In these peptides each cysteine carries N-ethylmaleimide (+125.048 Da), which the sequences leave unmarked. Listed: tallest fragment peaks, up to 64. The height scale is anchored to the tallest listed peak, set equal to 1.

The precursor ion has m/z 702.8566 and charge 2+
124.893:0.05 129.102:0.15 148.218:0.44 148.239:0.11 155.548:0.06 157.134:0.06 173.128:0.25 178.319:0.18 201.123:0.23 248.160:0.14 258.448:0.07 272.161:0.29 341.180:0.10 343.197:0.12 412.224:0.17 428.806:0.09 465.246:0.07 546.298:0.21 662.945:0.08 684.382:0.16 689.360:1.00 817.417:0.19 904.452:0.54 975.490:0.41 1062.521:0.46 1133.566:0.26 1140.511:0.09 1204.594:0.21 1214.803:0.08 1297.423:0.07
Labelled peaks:
689.360  y6
904.452  y8
1062.521  y10
975.490  y9
272.161  b3
1133.566  y11
173.128  a2
201.123  b2
1204.594  y12
817.417  y7
412.224  b5-18
343.197  b4
ID: SLAASASQPTTSQR - high
Chemical formula: C56H97N19O23 | Error: -1.3 ppm | Intensity explained: 65% | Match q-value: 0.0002 | Precursor neutral mass: 1403.699 Da | Residues whose order the peaks leave open: S1-L2, P9-R14

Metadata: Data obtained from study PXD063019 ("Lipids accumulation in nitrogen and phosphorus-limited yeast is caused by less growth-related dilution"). The study's record names Yarrowia lipolytica and Rhodotorula toruloides. Digestion of the proteins employed trypsin. Fragmentation mode: HCD.